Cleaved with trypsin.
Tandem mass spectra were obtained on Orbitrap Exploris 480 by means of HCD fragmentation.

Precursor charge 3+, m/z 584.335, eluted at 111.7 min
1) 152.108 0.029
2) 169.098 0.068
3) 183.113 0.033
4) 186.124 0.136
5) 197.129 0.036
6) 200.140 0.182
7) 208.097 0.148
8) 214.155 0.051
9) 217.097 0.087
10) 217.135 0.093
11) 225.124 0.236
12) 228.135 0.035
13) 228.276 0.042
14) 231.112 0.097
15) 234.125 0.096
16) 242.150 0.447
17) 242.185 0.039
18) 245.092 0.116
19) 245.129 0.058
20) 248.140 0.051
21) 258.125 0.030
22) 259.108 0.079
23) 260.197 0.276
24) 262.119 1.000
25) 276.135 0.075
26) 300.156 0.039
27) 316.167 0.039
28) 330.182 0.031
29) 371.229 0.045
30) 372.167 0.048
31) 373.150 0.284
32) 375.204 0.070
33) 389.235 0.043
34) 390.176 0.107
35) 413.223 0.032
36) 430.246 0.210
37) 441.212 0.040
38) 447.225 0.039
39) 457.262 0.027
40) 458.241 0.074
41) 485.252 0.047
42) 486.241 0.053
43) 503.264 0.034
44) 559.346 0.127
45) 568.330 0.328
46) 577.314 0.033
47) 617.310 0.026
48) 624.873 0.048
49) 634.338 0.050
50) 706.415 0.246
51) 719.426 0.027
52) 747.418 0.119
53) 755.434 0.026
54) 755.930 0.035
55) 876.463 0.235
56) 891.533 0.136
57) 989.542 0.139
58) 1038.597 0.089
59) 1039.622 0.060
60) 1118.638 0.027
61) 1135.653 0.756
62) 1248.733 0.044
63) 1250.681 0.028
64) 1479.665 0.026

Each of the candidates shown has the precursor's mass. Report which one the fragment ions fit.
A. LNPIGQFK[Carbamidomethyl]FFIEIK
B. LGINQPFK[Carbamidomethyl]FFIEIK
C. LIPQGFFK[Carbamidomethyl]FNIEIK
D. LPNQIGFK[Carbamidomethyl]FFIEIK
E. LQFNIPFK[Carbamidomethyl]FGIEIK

Answer: E

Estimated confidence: 90%
Peak labels: 260.197 [y2]; 559.346 [y5]; 706.415 [y6]; 891.533 [y7]; 1038.597 [y8]; 1135.653 [y9]; 568.330 [y9++]; 1248.733 [y10]; 624.873 [y10++]; 755.434 [y12++]; 242.150 [b2]; 503.264 [b4]; 242.185 [y2-H2O]; 371.229 [y3-H2O]; 225.124 [b2-NH3]; 485.252 [b4-H2O]; 486.241 [b4-NH3]; 214.155 [a2]; 200.140 [internal NI-CO]; 217.135 [internal PF-CO]; 228.135 [internal NI]; 234.125 [internal FN-CO]; 245.129 [internal PF]; 248.140 [internal QF-CO]; 262.119 [internal FN]; 276.135 [internal QF]; 300.156 [internal GIE]; 375.204 [internal FNI]; 390.176 [internal QFN]; 430.246 [internal PFK[Carbamidomethyl]]; 447.225 [internal FGIE]; 577.314 [internal PFK[Carbamidomethyl]F]; 634.338 [internal PFK[Carbamidomethyl]FG]; 747.418 [internal PFK[Carbamidomethyl]FGI]; 755.930 [y12++ iso1]